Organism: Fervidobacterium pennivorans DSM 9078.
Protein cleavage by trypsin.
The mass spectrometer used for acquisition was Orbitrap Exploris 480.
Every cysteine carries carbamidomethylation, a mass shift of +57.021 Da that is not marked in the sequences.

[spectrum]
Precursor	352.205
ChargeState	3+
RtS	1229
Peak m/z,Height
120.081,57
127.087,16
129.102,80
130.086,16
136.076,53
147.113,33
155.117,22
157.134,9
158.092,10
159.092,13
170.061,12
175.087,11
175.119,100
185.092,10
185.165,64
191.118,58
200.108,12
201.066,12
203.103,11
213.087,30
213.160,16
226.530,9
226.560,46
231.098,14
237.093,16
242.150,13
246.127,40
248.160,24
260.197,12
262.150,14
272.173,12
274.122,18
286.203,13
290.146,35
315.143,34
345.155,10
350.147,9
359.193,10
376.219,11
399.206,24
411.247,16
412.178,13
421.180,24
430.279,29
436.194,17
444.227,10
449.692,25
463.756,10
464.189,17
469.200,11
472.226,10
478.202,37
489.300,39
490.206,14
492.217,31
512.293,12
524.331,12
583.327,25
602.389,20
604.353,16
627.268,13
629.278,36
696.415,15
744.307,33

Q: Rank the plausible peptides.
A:
1. KTEIALHSR (confidence 99%)

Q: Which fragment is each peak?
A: y1-NH3+ (158.092) | y1+ (175.119) | y3++ (200.108) | y2+ (262.150) | b3+ (359.193) | y3+ (399.206) | y8++ (463.756) | y4+ (512.293) | y5+ (583.327) | y6+ (696.415)

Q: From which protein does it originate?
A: CotH protein (Ferpe_1819, H9UEC7), residues 478 to 486.

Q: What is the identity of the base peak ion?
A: Ion: y1+. m/z: 175.119. Corresponds to the last residue (R), charge 1+.

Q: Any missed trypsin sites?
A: No cut occurred after K1, so the count is 1.

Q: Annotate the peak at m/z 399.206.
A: The identity of the m/z 399.206 peak is y3+: the last 3 residues (HSR), charge 1+.